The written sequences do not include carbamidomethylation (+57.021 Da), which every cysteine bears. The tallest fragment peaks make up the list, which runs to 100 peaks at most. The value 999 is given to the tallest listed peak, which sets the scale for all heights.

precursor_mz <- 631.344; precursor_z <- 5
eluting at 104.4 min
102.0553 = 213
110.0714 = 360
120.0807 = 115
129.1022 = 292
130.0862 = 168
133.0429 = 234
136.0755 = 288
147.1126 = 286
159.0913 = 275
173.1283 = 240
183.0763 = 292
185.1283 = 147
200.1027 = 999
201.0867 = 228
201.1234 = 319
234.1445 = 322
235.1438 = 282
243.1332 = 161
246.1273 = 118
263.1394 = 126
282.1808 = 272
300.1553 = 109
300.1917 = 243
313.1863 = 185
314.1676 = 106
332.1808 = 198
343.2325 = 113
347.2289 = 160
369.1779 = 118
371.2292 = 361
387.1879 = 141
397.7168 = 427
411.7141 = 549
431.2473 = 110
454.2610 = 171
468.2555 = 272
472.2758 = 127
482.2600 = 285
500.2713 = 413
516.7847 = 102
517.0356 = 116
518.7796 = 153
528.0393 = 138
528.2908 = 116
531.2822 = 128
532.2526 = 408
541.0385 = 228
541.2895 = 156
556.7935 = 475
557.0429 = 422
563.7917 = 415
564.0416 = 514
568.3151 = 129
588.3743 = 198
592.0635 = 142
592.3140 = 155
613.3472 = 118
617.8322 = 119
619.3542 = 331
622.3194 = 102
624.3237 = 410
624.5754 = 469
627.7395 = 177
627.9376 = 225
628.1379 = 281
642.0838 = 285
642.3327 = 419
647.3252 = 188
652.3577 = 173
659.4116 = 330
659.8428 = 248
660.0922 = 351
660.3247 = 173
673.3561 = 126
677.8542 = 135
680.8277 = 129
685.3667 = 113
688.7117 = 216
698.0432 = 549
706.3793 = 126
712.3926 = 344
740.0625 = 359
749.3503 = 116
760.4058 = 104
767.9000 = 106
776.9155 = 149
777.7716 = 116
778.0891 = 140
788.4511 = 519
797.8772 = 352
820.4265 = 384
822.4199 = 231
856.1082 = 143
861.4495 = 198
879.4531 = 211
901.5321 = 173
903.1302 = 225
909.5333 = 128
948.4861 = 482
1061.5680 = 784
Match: IERQGTHITVVSHSRPVGHCLEAAAVLSK
Probability correct: 0.90
Explained intensity: 38%
Ion assignments:
immonium E	102.0553
immonium H	110.0714
y1-H2O	129.1022
y1-NH3	130.0862
immonium C(cam)	133.0429
y1	147.1126
y2	234.1445
b2	243.1332
internal TVV-H2O	282.1808
internal TVV	300.1917
internal AAAV	313.1863
y3	347.2289
internal AVLS	371.2292
b7^2	411.7141
b8^2	468.2555
b9^2	518.7796
y10^2	531.2822
b10^2	568.3151
y6	588.3743
precursor-H2O^5	627.7395
precursor-NH3^5	627.9376
precursor-NH3^5 M+1	628.1379
b18^3	652.3577
y7	659.4116
y19^3	673.3561
y13^2	677.8542
b6	685.3667
b19^3	698.0432
y20^3	706.3793
y21^3	740.0625
y8	788.4511
b7	822.4199
b24^3	879.4531
y9	901.5321
b25^3	903.1302
y10	1061.5680

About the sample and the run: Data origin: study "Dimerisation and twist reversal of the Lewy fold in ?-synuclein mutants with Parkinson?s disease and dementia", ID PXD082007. The sample was taken from Homo sapiens. Conditions of this sample: material: brain; extract: sarkosyl-insoluble fraction; method: label-free LC-MS/MS, Q Exactive Plus. Digest: trypsin. Fragmentation technique: HCD.